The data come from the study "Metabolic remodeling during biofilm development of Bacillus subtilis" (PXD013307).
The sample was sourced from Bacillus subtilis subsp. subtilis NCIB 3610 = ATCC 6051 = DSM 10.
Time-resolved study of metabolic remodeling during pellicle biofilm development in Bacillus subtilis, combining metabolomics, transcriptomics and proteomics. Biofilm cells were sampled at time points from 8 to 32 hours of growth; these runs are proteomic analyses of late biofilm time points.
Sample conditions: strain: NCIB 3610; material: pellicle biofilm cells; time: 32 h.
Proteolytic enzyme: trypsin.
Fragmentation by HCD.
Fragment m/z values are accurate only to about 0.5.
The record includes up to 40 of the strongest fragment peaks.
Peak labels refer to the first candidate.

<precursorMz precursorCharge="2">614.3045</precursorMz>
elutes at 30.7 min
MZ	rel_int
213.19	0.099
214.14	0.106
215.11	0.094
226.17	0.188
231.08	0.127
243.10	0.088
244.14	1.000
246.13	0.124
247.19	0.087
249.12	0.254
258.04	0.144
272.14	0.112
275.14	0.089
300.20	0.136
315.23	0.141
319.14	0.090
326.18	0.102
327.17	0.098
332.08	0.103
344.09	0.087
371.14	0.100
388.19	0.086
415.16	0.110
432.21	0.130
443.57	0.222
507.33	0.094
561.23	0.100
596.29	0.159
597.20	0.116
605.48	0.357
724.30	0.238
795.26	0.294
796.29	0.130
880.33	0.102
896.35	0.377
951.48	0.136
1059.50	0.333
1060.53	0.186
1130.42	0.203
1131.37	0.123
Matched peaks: [(244.14, "y2-H2O"), (319.14, "y3"), (332.08, "b3"), (415.16, "b4-H2O or y4-NH3"), (432.21, "y4"), (561.23, "y5"), (605.48, "p-H2O++"), (724.30, "y6"), (795.26, "y7"), (896.35, "y8"), (1059.50, "y9"), (1060.53, "y9 isotope"), (1130.42, "y10"), (1131.37, "y10 isotope")]
Best hit: PAYTAYELGSR
Conf.: 99%
Modified residues: none
Chemical formula: C55H82N14O18
Calculated mass: 1226.5932 Da
Backbone bonds with an ion: 8 of 10
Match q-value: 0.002
Protein match: Uncharacterized HTH-type transcriptional regulator YqaE (yqaE, P45902)
Protein's organism: Bacillus subtilis
Order not shown by the fragments: G9-R11